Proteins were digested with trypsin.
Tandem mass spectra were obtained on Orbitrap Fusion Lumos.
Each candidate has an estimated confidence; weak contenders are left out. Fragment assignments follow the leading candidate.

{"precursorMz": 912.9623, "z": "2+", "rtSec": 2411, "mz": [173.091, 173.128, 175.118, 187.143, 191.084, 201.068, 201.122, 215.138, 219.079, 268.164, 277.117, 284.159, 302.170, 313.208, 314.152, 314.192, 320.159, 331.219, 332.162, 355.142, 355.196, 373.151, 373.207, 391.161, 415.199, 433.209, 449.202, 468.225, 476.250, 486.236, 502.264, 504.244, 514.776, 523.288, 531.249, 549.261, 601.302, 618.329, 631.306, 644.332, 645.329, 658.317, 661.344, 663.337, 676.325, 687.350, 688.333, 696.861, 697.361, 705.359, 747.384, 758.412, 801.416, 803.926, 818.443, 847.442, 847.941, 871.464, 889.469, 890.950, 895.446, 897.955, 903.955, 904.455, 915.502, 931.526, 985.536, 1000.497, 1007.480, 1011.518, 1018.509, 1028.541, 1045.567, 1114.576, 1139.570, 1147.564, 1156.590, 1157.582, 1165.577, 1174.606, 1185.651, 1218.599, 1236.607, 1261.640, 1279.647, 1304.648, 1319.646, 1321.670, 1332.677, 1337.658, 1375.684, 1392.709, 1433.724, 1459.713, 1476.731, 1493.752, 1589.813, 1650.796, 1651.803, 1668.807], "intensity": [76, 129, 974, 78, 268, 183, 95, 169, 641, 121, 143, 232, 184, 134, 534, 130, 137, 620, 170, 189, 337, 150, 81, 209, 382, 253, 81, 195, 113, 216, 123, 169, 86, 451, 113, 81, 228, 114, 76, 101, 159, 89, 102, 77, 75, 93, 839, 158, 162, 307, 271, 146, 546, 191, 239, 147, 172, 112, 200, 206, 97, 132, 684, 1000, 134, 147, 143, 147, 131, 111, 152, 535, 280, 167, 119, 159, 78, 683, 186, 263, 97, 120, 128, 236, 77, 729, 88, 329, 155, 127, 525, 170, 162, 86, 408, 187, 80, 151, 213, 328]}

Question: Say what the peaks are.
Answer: int(TA) = 173.091, int(SI-CO) = 173.128, y1 = 175.118, int(IT-CO) = 187.143, a2 = 191.084, b2-H2O = 201.068, int(SI) = 201.122, int(IT) = 215.138, b2 = 219.079, int(FE) = 277.117, int(SIT-H2O) = 284.159, int(SIT) = 302.170, y2-H2O = 313.208, b3-H2O = 314.152, y2-NH3 = 314.192, int(TAF) = 320.159, y2 = 331.219, b3 = 332.162, int(FEN-H2O) = 373.151, int(SITA) = 373.207, int(FEN) = 391.161, b4-H2O = 415.199, b4 = 433.209, int(TAFE) = 449.202, a5 = 476.250, b5-H2O = 486.236, b5 = 504.244, y9-NH3++ = 514.776, y9++ = 523.288, y5-NH3 = 601.302, y5 = 618.329, y11++ = 661.344, y6-H2O = 687.350, y6-NH3 = 688.333, y12++ = 696.861, y12++ isotope = 697.361, y6 = 705.359, y13++ = 747.384, y7-NH3 = 801.416, y14++ = 803.926, y7 = 818.443, y15++ = 847.442, y15++ isotope = 847.941, precursor-H2O++ = 903.955, precursor-NH3++ = 904.455, y8 = 931.526, b9 = 1007.480, y9-NH3 = 1028.541, y9 = 1045.567, y10-H2O = 1156.590, y10-NH3 = 1157.582, y10 = 1174.606, y11-NH3 = 1304.648, y11 = 1321.670, y12-NH3 = 1375.684, y12 = 1392.709, y13-NH3 = 1476.731, y13 = 1493.752, y14-NH3 = 1589.813, b15 = 1650.796, b15 isotope = 1651.803

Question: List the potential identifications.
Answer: MSITAFENLISSAERR
Estimated confidence: 99%

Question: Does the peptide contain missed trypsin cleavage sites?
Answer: 1 in total, after R15.

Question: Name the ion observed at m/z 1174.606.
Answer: The peak at m/z 1174.606 belongs to y10, i.e. the last 10 residues (ENLISSAERR), charge 1+.